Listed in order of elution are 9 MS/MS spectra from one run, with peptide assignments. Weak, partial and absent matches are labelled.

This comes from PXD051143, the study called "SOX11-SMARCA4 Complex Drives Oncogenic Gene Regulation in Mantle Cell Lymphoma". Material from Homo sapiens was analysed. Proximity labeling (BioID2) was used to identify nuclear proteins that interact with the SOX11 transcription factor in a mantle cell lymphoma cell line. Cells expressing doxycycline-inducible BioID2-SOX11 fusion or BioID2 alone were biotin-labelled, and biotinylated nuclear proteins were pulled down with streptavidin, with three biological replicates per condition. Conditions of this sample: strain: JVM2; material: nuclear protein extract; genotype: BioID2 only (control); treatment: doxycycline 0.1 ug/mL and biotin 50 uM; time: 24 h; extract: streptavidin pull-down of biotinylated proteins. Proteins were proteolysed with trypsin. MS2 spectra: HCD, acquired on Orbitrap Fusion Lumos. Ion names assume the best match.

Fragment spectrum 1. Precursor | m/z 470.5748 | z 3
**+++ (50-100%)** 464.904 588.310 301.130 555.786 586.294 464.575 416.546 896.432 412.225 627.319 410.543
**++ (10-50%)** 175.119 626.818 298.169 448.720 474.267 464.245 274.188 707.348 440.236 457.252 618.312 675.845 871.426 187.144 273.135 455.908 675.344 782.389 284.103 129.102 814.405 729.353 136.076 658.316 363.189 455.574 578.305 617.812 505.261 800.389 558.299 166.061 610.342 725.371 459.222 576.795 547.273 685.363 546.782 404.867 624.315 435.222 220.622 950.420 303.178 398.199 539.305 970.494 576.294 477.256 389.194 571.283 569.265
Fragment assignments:
y1 +R	175.12
y4++ +TYR	298.17
y6++ +VE	412.23
y9++ +AQE	576.29
y10++ +T	626.82
b4	457.25
b5 +E	586.29
b6 +V	685.36
b7 +E	814.41
b10++ +TYR	617.81
y3-NH3	477.26
y4-NH3	578.31
y5-NH3	707.35
b5-NH3	569.27
a5	558.30
parent-H2O+++	464.25
parent-NH3+++	464.58
Y immonium	136.08
y9++ iso1	576.80
b10++ iso1	618.31
y10++ iso1	627.32
Shortlist:
* RTAQEVETYRR picked at isotope +1 (prob. 90%)
Formula: C58H97N21O20 | Protein: Probable ATP-dependent RNA helicase DDX5 (DDX5, P17844) | Organism: Homo sapiens | Neutral mass: 1408.703 Da (M+1 peak)

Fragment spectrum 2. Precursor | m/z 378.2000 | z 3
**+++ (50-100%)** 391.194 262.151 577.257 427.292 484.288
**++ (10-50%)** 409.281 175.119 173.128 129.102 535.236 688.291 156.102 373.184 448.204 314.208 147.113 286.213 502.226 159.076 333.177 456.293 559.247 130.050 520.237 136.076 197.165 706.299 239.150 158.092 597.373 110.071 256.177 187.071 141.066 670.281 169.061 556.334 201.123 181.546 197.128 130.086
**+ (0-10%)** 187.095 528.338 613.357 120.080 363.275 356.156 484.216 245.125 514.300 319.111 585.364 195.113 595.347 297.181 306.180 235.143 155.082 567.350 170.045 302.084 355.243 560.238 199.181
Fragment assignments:
y1 +R	175.12
y2 +S	262.15
y3 +E	391.19
y4 +E	520.24
y5 +G	577.26
y6 +E	706.30
b2 +K(+72.02)L	314.21
b3 +L	427.29
b4 +E	556.33
b5 +G	613.36
y1-NH3	158.09
y2-NH3	245.13
y3-H2O	373.18
y3-H2O++	187.10
y4-H2O	502.23
y5-H2O	559.25
y6-H2O	688.29
b2-NH3	297.18
b3-H2O	409.28
b5-H2O	595.35
a1	173.13
a2	286.21
a4	528.34
a5	585.36
int EG-CO	159.08
int EG-H2O	169.06
int EG	187.07
Shortlist:
* K(+72.02)LLEGEESR (prob. 75%)
Neutral mass: 1131.578 Da

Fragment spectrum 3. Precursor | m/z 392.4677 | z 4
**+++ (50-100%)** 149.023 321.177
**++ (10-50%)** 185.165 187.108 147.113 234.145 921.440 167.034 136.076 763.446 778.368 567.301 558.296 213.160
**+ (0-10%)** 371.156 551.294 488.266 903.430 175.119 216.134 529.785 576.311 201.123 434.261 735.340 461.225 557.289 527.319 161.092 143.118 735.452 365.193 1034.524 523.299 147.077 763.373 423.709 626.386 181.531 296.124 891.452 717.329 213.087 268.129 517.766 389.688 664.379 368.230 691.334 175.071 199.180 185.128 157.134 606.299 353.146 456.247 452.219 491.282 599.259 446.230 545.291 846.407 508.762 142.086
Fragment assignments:
y1 +K	147.11
y2 +S	234.15
y3 +S	321.18
y3++	161.09
y4 +I	434.26
y5 +G	491.28
b2 +VL	213.16
b4 +K(+58.01)Q	527.32
b5 +V	626.39
b6 +H	763.45
b8++ +PD	488.27
b10++ +TG	567.30
y2-H2O	216.13
b9-H2O++	529.79
b10-H2O++	558.30
a2	185.17
a6	735.45
int QVH	365.19
int PDTG	371.16
int K(+58.01)QVH	551.29
Shortlist:
* VLK(+58.01)QVHPDTGISSK (prob. 70%)
Neutral mass: 1565.842 Da

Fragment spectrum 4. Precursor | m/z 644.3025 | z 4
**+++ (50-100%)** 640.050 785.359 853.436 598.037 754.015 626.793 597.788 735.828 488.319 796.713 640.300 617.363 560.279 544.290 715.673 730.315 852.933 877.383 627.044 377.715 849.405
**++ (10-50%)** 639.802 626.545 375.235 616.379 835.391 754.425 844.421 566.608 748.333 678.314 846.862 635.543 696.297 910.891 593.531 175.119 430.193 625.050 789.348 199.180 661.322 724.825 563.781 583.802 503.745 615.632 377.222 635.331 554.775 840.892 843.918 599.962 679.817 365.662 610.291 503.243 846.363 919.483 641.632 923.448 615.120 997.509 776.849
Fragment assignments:
y1 +R	175.12
y3 +SL	375.24
y4 +L	488.32
y5 +Q(+0.98)	617.36
y6 +H	754.43
y6++	377.72
y8 +NE	997.51
y9++ +E	563.78
y11++ +ND	678.31
y12++ +D	735.83
y13++ +V	785.36
y14++ +K	849.41
y14+++	566.61
y15+++ +F	615.63
y16+++ +H	661.32
y17+++ +Y	715.67
y18+++ +D	754.02
y19+++ +K	796.71
y19++++	597.79
y20++++ +D	626.55
b4	430.19
b6 +YH	730.32
b6++	365.66
b7 +F	877.38
b8++ +K	503.24
b10++ +VD	610.29
b12++ +ND	724.83
b13++ +E	789.35
b14++ +N	846.36
b15++ +E	910.89
b17+++ +HQ(+0.98)	696.30
y9-H2O++	554.78
y13-NH3++	776.85
y14-NH3++	840.89
parent-H2O++++	639.80
parent-NH3++++	640.05
b8++ iso1	503.75
y19++++ iso1	598.04
y20++++ iso1	626.79
y20++++ iso2	627.04
parent-NH3++++ iso1	640.30
b14++ iso1	846.86
Shortlist:
* ADKDYHFKVDNDENEHQ(+0.98)LSLR (prob. 90%)
Formula: C110H164N32O40 | Protein: Nucleophosmin (NPM1, P06748) | Organism: Homo sapiens | Neutral mass: 2573.181 Da

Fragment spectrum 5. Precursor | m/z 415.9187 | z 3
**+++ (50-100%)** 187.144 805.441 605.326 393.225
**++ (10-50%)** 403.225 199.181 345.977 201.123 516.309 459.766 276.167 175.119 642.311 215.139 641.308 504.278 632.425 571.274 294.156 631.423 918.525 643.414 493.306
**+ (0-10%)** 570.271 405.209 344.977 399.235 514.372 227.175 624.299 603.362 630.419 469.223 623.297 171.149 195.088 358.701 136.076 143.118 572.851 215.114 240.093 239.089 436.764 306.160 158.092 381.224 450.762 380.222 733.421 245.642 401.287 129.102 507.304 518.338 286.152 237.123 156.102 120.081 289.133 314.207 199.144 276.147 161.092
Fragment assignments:
y1 +R	175.12
y2 +T	276.17
y3 +E	405.21
y4 +V	504.28
y5 +T	605.33
y6 +K(+72.02)	805.44
y6++	403.23
y7 +I	918.53
y7++	459.77
y8++ +L	516.31
y9++ +L	572.85
b2 +TL	215.14
y1-NH3	158.09
y7-H2O++	450.76
y8-H2O++	507.30
a2	187.14
int LL-CO	199.18
int TV	201.12
int LL	227.18
int IK(+72.02)	314.21
Shortlist:
* TLLIK(+72.02)TVETR (prob. 75%)
Neutral mass: 1244.734 Da

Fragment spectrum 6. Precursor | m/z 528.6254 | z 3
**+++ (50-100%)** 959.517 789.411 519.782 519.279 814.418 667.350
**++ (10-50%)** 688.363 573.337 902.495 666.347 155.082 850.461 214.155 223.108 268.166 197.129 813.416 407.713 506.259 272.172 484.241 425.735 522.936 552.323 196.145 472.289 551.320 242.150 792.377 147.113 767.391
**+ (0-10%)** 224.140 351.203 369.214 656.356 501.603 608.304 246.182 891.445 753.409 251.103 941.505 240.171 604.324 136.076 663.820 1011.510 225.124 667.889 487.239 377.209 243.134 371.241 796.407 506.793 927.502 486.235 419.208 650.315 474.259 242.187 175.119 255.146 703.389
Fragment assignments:
y1 +R	175.12
y2 +P	272.17
y5 +PIC(+71.04)	656.36
y6 +P	753.41
y6++	377.21
y7 +P	850.46
y7++	425.74
b2 +SY	251.10
y2-NH3	255.15
a2	223.11
Y immonium	136.08
Shortlist:
* SYELLKPPPIC(+71.04)PR (prob. 40%)
Neutral mass: 1582.854 Da

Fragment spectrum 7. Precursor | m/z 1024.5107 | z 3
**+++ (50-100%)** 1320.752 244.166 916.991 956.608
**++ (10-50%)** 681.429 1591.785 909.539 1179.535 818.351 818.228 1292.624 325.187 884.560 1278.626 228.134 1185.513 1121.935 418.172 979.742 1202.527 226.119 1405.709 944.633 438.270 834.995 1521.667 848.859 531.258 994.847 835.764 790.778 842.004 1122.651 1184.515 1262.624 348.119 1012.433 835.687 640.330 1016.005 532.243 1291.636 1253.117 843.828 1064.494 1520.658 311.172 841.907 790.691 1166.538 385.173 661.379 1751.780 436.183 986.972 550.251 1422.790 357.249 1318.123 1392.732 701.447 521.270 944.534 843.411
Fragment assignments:
y2 +PK	244.17
y3 +I	357.25
y6 +PQV	681.43
y8 +DL	909.54
y10 +NV	1122.65
y12 +PT	1320.75
b4	436.18
b17	1751.78
y24-H2O++	1253.12
b4-H2O	418.17
b5-H2O	531.26
b5-NH3	532.24
int PQV	325.19
int LPQV	438.27
int PTNVDL	640.33
Shortlist:
* FSNSIPQSQTGN(+0.98)SETATPTNVDLPQVIPK (prob. 40%)
* FSNSIPQSQ(+0.98)TGNSETATPTNVDLPQVIPK (prob. 20%)
* FSNSIPQ(+0.98)SQTGNSETATPTNVDLPQVIPK (prob. 10%)
These differ only in where the modification sits.
Neutral mass: 3070.510 Da

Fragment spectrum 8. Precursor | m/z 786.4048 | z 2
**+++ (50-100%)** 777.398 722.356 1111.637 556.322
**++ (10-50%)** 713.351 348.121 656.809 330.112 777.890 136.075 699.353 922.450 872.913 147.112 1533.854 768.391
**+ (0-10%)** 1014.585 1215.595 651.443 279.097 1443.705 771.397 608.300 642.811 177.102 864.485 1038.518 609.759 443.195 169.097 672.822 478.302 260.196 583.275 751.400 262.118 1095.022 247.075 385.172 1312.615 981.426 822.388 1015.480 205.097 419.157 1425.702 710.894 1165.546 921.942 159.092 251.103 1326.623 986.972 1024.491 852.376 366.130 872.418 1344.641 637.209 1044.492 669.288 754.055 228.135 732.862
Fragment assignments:
y1 +K	147.11
y2 +L	260.20
y4 +AF	478.30
y8	1015.48
y10 +SL	1215.60
y10++	608.30
y11 +E	1344.64
y11++	672.82
y12 +V	1443.71
y12++	722.36
b7	852.38
b8 +E	981.43
b10 +IA	1165.55
b10++	583.28
b11 +F	1312.62
b11++	656.81
b12 +L	1425.70
b12++	713.35
y11-H2O	1326.62
parent-H2O++	777.40
parent-NH3++	777.89
Shortlist:
* KVESLQEEIAFLK with a calcium ion in place of two protons (+37.947 Da) (unlocalised) (prob. 90%)
Protein: Vimentin (VIM, P08670) | Organism: Homo sapiens | Neutral mass: 1570.795 Da

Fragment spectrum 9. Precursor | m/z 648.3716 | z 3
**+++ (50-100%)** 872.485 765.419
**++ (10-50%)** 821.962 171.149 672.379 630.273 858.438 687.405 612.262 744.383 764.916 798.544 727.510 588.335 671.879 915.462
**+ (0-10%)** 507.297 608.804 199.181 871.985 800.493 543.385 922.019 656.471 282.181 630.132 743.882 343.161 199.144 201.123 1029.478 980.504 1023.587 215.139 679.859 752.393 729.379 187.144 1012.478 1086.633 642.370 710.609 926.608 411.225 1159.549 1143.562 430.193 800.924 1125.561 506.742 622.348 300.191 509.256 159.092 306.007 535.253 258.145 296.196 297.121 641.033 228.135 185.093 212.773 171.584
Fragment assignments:
y3++ +ILK	187.14
y5 +GL	543.39
y6 +L	656.47
y7 +A	727.51
y8 +A	798.54
y9 +Q	926.61
y10 +C(+57.02)	1086.63
y16++	872.49
b7	744.38
b9++ +LC(+57.02)	509.26
b11++ +QA	608.80
b14++ +ALG	729.38
parent-H2O+++	642.37
Shortlist:
* KAAAK(+58.01)ESLC(+57.02)QAALGLILK (prob. 40%)
* K(+58.01)AAAKESLC(+57.02)QAALGLILK (prob. 30%)
These differ only in where the modification sits.
Neutral mass: 1942.093 Da